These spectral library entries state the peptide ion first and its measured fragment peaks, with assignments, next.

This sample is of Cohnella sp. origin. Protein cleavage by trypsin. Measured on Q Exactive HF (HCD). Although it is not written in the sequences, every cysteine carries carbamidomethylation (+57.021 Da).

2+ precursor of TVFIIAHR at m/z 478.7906
101.071	1	?
102.056	2	?
110.072	2	imm H
120.081	7	imm F
129.103	6	?
130.087	2	?
136.076	2	?
147.113	3	?
157.134	3	?
160.043	3	?
161.027	2	?
171.113	1	?
173.129	15	a2
175.120	4	y1
178.054	100	?
180.049	19	?
185.129	4	?
201.090	1	?
201.124	7	b2
210.026	2	?
216.457	1	?
233.165	3	?
251.104	2	?
261.158	1	?
266.089	2	?
268.085	2	?
279.133	1	?
294.182	4	?
298.061	2	?
300.057	3	?
303.501	1	?
348.193	3	b3
378.731	2	y6^2
383.215	3	y3
473.310	1	int VFII
496.300	6	y4
609.386	4	y5
756.453	11	y6
772.460	2	?
843.498	1	?
Est. probability: 99%

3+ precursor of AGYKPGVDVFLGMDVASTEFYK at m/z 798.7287
104.053	18	imm M
120.081	100	imm F
129.102	62	y1-H2O
130.087	13	y1-NH3
134.993	13	?
136.076	29	imm Y
147.112	26	y1
173.129	9	?
187.108	11	?
233.166	11	?
274.189	10	?
303.490	12	?
303.531	27	?
304.096	17	int GMD
310.175	17	y2
417.177	11	int LGMD
420.222	11	b4
444.236	13	b9^2
457.245	18	y3
518.270	10	?
687.338	10	y5
700.399	26	?
774.361	42	y6
788.395	40	b8
845.403	71	y7
887.462	66	b9
944.470	25	y8
958.549	34	?
959.523	16	?
970.526	24	?
986.527	16	?
1034.536	52	b10
1035.527	26	?
1059.497	40	y9
1082.622	11	?
1190.539	18	y10
1204.628	12	b12
1247.560	64	y11
1312.690	9	?
1360.648	11	y12
Est. probability: 99%

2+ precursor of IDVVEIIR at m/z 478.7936
102.056	5	imm E
110.072	5	?
120.081	18	?
128.108	3	?
129.103	12	?
130.087	4	?
136.076	12	?
147.113	5	?
157.134	4	?
171.150	15	int VV-CO
175.119	28	y1
178.054	4	?
183.113	16	?
197.130	4	?
199.145	8	int VV
201.124	44	a2
215.139	6	?
216.604	7	?
229.119	75	b2
261.124	11	?
261.158	4	?
271.177	6	y2-NH3
275.172	4	?
282.183	6	?
288.205	10	y2
289.119	5	?
300.193	4	a3
303.498	9	?
303.540	4	?
328.187	23	b3
381.247	5	?
401.288	20	y3
530.331	76	y4
629.400	91	y5
629.518	4	?
648.413	5	?
649.412	11	?
669.381	4	b6
728.468	100	y6
843.495	93	y7
Est. probability: 99%

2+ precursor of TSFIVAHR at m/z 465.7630
101.072	22	?
102.056	22	?
110.072	40	imm H
116.071	96	?
120.081	70	imm F
129.103	87	?
130.087	21	?
131.118	24	?
136.076	61	?
143.082	66	?
147.113	45	?
161.092	100	a2
171.077	19	b2-H2O
175.120	61	y1
178.054	23	?
185.166	32	?
187.145	43	?
189.087	79	b2
208.110	26	?
233.166	23	?
235.120	48	?
242.151	26	?
258.146	22	?
318.145	34	b3-H2O
383.215	38	y3
434.244	98	?
439.237	78	?
462.260	20	?
473.765	39	?
482.285	90	y4
482.771	70	?
537.794	43	?
538.290	88	?
591.319	24	?
595.370	57	y5
625.321	35	?
730.422	85	?
742.438	35	y6
867.480	29	?
964.535	59	?
Est. probability: 99%